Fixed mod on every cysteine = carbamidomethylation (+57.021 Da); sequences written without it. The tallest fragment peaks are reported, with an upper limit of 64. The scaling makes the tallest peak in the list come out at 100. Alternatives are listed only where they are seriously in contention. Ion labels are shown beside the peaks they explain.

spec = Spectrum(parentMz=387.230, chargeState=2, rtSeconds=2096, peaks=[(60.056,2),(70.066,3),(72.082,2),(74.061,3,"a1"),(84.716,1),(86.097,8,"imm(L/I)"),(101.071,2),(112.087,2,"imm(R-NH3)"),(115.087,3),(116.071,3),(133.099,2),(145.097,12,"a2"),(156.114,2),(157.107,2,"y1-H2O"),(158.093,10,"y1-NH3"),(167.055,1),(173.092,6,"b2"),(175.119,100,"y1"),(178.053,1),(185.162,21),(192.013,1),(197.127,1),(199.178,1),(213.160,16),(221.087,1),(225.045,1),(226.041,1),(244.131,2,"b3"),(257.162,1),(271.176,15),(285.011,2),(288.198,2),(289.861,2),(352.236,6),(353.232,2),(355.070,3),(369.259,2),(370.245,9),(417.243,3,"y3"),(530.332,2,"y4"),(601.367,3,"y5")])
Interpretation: TAAILER
Confidence: highly likely
PTMs: none
Bond coverage: 4 of 6
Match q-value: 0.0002
Protein's organism: Streptococcus pneumoniae
Precursor neutral mass: 772.445 Da
Residues the ladder does not order: T1-A2, L5-E6

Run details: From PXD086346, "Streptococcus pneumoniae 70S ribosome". The biological material was derived from Streptococcus pneumoniae TIGR4. Conditions of this sample: strain: TIGR4; material: purified 70S ribosome; extract: in-gel trypsin digest, three gel slices. Protein cleavage by trypsin. MS instrument: Q Exactive HF.